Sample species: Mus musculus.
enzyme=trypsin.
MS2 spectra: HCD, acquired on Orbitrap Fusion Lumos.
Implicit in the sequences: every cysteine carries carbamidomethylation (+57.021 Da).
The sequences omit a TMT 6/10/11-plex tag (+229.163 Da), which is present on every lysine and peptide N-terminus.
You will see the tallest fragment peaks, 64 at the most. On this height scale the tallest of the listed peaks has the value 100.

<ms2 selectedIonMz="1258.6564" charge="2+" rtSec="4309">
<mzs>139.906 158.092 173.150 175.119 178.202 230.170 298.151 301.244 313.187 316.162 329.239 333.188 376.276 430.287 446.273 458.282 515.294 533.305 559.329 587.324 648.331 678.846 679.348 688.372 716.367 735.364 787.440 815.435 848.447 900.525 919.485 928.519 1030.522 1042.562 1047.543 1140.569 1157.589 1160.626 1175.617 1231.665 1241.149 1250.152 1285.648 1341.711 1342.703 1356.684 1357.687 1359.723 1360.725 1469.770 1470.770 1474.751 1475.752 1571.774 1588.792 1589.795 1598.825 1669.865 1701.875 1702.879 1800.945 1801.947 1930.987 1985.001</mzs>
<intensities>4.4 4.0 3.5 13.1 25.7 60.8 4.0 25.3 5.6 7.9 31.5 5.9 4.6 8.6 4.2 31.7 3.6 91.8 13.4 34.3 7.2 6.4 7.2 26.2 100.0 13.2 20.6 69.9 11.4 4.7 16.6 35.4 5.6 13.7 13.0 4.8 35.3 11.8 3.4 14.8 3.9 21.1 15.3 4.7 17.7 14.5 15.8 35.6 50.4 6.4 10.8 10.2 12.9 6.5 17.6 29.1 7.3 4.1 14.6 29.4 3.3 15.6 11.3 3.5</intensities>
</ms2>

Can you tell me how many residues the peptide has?
It contains 21 residues.

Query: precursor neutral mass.
The m/z less the proton mass (1.00728), all multiplied by 2, is 2515.298 Da.

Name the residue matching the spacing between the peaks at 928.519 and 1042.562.
Gap 114.043: asparagine (N), residue mass 114.043.

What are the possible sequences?
1. VEEEVINDQALQALSDSLGTR | confident, 99%

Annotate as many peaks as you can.
- 158.092: y1-NH3
- 175.119: y1
- 230.170: tag ion
- 301.244: a1
- 313.187: int. QAL
- 316.162: y3-NH3
- 329.239: b1
- 333.188: y3
- 430.287: a2
- 446.273: y4
- 458.282: b2
- 515.294: y5-H2O
- 533.305: y5
- 559.329: a3
- 587.324: b3
- 648.331: y6
- 688.372: a4
- 716.367: b4
- 735.364: y7
- 787.440: a5
- 815.435: b5
- 848.447: y8
- 900.525: a6
- 919.485: y9
- 928.519: b6
- 1030.522: y10-NH3
- 1042.562: b7
- 1047.543: y10
- 1140.569: b8-NH3
- 1157.589: b8
- 1160.626: y11
- 1231.665: y12
- 1250.152: precursor-NH3^2
- 1285.648: b9
- 1341.711: y13-H2O
- 1342.703: y13-NH3
- 1356.684: b10
- 1357.687: b10+i
- 1359.723: y13
- 1360.725: y13+i
- 1469.770: b11
- 1470.770: b11+i
- 1474.751: y14
- 1475.752: y14+i
- 1571.774: y15-NH3
- 1588.792: y15
- 1589.795: y15+i
- 1701.875: y16
- 1702.879: y16+i
- 1800.945: y17

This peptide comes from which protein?
Calpastatin (Cast, P51125), residues 361 to 381.

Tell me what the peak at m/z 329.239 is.
m/z 329.239 is identified as b1, representing the first residue (V), charge 1+.